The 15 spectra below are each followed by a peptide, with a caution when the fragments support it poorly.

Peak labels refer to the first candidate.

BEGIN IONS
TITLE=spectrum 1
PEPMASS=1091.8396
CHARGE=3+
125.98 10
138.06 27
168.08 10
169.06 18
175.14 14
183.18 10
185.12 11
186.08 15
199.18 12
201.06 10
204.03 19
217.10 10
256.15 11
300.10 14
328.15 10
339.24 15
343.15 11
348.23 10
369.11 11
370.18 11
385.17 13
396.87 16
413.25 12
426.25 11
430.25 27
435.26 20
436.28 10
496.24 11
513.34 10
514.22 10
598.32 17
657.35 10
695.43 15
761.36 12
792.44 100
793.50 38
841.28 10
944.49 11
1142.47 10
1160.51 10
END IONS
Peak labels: -
Call: no reliable match

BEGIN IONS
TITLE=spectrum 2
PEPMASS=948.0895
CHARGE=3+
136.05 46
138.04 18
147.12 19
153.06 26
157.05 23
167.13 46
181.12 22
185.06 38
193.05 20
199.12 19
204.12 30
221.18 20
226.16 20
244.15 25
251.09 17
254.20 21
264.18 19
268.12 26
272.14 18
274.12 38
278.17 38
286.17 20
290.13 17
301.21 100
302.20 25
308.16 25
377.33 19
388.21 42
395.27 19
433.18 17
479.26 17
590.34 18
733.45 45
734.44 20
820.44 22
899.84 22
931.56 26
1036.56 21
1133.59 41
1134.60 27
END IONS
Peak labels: -
Call: unknown

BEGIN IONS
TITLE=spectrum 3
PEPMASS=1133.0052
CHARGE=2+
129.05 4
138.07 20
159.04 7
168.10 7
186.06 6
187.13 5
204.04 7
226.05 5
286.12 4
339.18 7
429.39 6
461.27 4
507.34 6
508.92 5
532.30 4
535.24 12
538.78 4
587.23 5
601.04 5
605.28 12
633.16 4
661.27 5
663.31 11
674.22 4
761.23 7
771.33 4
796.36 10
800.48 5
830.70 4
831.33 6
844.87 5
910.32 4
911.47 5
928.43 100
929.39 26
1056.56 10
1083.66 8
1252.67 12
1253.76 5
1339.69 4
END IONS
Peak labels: -
Call: no confident match

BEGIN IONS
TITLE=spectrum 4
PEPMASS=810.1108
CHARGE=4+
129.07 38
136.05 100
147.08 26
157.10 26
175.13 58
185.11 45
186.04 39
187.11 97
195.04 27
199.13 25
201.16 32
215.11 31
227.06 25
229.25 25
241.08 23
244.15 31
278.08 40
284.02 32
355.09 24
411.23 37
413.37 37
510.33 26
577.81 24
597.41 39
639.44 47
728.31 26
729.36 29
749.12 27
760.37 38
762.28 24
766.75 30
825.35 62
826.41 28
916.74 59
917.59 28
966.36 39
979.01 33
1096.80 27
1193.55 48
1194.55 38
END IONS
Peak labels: -
Call: no peptide assigned

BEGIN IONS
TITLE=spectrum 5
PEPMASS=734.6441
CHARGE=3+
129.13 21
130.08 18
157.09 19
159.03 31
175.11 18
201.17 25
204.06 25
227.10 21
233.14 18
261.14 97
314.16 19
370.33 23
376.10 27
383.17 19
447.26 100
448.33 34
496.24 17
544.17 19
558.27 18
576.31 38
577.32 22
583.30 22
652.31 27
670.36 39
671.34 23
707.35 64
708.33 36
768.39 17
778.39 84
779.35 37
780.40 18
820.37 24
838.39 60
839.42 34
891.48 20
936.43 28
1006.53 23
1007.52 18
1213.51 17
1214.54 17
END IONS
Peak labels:
204.06 → y2
261.14 → y3
447.26 → y4
576.31 → y5
707.35 → y6
778.39 → y7
891.48 → y8
1006.53 → y9
768.39 → b7
936.43 → b9
129.13 → y1-H2O
558.27 → y5-H2O
376.10 → b3-H2O
383.17 → b4-H3PO4
496.24 → b5-H3PO4
583.30 → b6-H3PO4
670.36 → b7-H3PO4
838.39 → b9-H3PO4
1213.51 → b12-H3PO4
159.03 → immonium W
448.33 → y4 isotope
708.33 → y6 isotope
779.35 → y7 isotope
839.42 → b9-H3PO4 isotope
1007.52 → y9 isotope
Call: S[+79.9663]PESLSSPAMEDLAMEWGGK (prob. 45%); alternatively SPESLSS[+79.9663]PAMEDLAMEWGGK (prob. 30%); alternatively SPESLS[+79.9663]SPAMEDLAMEWGGK (prob. 10%); alternatively SPES[+79.9663]LSSPAMEDLAMEWGGK (prob. 10%)
From protein: Microtubule-associated protein 1A (Map1a, Q9QYR6)

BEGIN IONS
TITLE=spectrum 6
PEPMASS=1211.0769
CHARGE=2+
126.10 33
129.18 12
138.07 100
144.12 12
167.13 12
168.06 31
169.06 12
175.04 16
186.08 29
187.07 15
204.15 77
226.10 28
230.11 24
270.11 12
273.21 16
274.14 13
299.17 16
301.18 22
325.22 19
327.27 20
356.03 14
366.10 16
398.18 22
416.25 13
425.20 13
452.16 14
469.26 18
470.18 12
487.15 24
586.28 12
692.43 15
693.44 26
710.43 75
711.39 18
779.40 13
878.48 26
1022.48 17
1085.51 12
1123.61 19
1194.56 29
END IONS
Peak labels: -
Call: unknown

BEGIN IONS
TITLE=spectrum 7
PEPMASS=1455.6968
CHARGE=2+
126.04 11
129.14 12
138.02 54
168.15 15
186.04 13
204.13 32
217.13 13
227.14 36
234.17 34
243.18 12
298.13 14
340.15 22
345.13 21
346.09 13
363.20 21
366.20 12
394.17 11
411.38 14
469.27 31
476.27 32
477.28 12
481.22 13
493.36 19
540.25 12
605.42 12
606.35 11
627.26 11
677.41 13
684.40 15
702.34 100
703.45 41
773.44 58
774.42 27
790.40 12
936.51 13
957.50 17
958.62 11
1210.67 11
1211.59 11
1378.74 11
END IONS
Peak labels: -
Call: not identified

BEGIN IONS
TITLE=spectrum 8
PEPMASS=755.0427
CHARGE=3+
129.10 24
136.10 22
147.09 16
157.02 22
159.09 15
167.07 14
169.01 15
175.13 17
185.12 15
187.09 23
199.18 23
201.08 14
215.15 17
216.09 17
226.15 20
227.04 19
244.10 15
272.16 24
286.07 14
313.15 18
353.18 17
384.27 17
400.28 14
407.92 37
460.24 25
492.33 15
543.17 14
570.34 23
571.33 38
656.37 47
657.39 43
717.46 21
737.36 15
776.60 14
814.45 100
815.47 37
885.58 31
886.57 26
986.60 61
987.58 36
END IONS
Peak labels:
175.13 → y1
272.16 → y2
400.28 → y3
570.34 → y5
717.46 → y6
814.45 → y7
407.92 → y7²⁺
885.58 → y8
986.60 → y9
244.10 → b2
776.60 → y15-H3PO4²⁺
226.15 → b2-H2O
313.15 → b3-H2O
815.47 → y7 isotope
987.58 → y9 isotope
Call: ENSPSVS[+79.9663]PTANITAPFGLKPR (prob. 55%); alternatively ENS[+79.9663]PSVSPTANITAPFGLKPR (prob. 25%); alternatively ENSPSVSPT[+79.9663]ANITAPFGLKPR (prob. 15%)
From protein: Leucine-rich repeat and calponin homology domain-containing protein 1 (Lrch1, P62046)

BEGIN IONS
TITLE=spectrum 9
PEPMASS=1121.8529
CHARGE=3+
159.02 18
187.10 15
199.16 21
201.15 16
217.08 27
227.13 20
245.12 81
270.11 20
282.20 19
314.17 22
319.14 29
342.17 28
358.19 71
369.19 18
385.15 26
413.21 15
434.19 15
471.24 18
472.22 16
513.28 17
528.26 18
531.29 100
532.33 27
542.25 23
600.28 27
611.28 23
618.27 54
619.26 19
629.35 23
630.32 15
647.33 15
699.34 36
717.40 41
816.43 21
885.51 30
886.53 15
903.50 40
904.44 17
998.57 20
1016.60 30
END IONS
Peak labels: -
Call: unidentified

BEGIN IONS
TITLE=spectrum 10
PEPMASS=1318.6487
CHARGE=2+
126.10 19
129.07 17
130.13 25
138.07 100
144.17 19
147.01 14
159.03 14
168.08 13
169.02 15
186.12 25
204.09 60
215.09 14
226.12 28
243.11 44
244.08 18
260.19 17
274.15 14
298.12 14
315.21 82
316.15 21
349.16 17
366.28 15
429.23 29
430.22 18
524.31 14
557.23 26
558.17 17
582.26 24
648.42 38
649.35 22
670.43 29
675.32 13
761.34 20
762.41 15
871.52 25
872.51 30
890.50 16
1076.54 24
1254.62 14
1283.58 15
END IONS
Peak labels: -
Call: no peptide assigned

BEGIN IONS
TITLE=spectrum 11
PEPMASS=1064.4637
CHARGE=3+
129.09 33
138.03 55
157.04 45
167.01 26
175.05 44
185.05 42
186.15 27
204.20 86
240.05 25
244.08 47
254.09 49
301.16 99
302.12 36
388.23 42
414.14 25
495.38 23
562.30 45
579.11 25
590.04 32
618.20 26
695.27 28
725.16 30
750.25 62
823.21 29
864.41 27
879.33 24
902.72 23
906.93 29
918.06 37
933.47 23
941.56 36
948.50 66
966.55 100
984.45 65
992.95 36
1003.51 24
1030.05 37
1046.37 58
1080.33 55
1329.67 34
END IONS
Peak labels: -
Call: no peptide assigned

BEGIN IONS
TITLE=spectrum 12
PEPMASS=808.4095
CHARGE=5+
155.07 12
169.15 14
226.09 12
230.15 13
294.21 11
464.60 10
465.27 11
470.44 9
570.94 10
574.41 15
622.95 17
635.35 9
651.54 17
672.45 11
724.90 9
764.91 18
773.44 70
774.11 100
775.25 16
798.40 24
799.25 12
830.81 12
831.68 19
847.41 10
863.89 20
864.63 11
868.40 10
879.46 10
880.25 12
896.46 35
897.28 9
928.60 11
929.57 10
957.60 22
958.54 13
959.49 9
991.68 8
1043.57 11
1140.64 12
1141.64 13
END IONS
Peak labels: -
Call: unassigned

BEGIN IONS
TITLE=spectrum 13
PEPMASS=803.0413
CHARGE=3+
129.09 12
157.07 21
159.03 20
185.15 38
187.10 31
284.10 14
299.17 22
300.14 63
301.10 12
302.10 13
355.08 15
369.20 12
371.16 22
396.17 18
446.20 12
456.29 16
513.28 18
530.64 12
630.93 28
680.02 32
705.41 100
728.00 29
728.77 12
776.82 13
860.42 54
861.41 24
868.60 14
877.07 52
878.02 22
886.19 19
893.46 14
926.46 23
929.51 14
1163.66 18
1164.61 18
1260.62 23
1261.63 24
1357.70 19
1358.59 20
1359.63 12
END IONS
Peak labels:
456.29 → y4
513.28 → y5
860.42 → y8
1261.63 → y11
1358.59 → y12
680.02 → y12²⁺
776.82 → y14²⁺
185.15 → b2
300.14 → b3
929.51 → y9-H3PO4
1163.66 → y11-H3PO4
1260.62 → y12-H3PO4
630.93 → y12-H3PO4²⁺
1357.70 → y13-H3PO4
728.00 → y14-H3PO4²⁺
868.60 → y17-H2O²⁺
157.07 → y1-H2O or a2
371.16 → b8²⁺ or a4
877.07 → y18-H3PO4²⁺ or y17²⁺
861.41 → y8 isotope
1359.63 → y12 isotope
Call: LADVSAPSGGPPPPHS[+79.9663]PYSGPPSR (prob. 98%)
Theoretical neutral mass: 2406.1005 Da; Matched intensity: 58%; From protein: SRC kinase signaling inhibitor 1 (Srcin1, Q9QWI6)

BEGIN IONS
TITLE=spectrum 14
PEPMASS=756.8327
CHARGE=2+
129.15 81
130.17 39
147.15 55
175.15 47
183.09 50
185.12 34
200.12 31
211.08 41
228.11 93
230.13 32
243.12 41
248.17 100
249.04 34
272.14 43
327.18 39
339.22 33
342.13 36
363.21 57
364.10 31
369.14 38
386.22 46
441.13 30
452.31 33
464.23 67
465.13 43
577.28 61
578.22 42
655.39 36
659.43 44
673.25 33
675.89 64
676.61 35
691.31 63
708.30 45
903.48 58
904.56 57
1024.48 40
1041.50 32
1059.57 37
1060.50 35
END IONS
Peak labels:
147.15 → y1
248.17 → y2
363.21 → y3
464.23 → y4
577.28 → y5
691.31 → y6
903.48 → y8
452.31 → y8²⁺
228.11 → b2
129.15 → y1-H2O
1059.57 → y10-H3PO4
211.08 → b2-NH3
200.12 → a2
708.30 → precursor-H3PO4²⁺
Call: LNQSS[+79.9663]PDNLTDTK (prob. 70%); alternatively LNQS[+79.9663]SPDNLTDTK (prob. 25%)
From protein: Calmodulin-regulated spectrin-associated protein 2 (Camsap2, Q8C1B1)

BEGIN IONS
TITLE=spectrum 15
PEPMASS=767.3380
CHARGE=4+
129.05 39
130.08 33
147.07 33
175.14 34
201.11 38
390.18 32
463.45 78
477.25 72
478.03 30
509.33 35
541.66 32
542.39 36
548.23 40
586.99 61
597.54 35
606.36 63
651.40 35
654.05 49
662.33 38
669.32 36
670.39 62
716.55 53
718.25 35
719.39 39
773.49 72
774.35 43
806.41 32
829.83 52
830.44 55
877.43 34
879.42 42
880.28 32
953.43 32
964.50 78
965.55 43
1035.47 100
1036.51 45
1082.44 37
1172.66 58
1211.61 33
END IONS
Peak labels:
175.14 → y1
390.18 → y4
477.25 → y5
662.33 → y7
877.43 → y9
964.50 → y10
1035.47 → y11
1172.66 → y12
716.55 → y15²⁺
773.49 → y16²⁺
829.83 → y17²⁺
879.42 → y18²⁺
509.33 → b5
806.41 → b10-H3PO4
953.43 → b11-H3PO4
606.36 → b13-H3PO4²⁺
129.05 → a2
548.23 → y6 or b6-H3PO4
586.99 → y12²⁺ or y18³⁺
1082.44 → b12-H3PO4 or y21²⁺
965.55 → y10 isotope
1036.51 → y11 isotope
Call: VGGT[+79.9663]NHGGGSFEEVLNSTAHASSQNASAGSR (prob. 60%); alternatively VGGTNHGGGS[+79.9663]FEEVLNSTAHASSQNASAGSR (prob. 40%)
From protein: Tumor protein D53 (Tpd52l1, O54818)

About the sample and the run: Biological source: Mus musculus. Spectrometer: Orbitrap Fusion Lumos. Fragments were measured at unit resolution, so match them within 0.5 m/z.